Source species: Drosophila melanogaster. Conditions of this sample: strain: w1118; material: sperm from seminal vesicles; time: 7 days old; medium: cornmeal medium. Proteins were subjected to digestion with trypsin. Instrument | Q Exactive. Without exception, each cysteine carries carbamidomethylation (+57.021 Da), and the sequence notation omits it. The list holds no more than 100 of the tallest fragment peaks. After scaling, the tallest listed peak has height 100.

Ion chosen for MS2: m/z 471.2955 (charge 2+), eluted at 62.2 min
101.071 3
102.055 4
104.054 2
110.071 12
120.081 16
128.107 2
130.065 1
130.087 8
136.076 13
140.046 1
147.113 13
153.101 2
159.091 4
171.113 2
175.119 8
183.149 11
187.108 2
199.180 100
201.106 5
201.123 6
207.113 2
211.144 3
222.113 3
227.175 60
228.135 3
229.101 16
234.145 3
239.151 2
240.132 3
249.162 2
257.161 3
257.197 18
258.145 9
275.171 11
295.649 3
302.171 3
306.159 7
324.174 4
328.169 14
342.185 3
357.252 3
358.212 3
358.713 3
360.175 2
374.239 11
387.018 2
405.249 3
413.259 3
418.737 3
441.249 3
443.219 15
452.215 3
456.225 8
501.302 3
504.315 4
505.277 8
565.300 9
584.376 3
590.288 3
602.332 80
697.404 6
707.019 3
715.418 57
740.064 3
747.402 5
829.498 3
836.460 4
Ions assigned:
147.113,y1
275.171,y2
374.239,y3
505.277,y4
602.332,y5
715.418,y6
358.212,y6(2+)
227.175,b2
130.087,y1-NH3
257.161,y2-H2O
258.145,y2-NH3
199.180,a2
183.149,internal LP-CO
201.106,internal PM-CO
211.144,internal LP
228.135,internal VQ
229.101,internal PM
328.169,internal PMV
342.185,internal LPM
441.249,internal LPMV
456.225,internal PMVQ
101.071,immonium Q
104.054,immonium M
Assignment: LILPMVQK (confident)
Elemental formula: C44H80N10O10S; Precursor mass error: -1.6 ppm; Protein's organism: Drosophila melanogaster; Order not fixed by the main ion series: none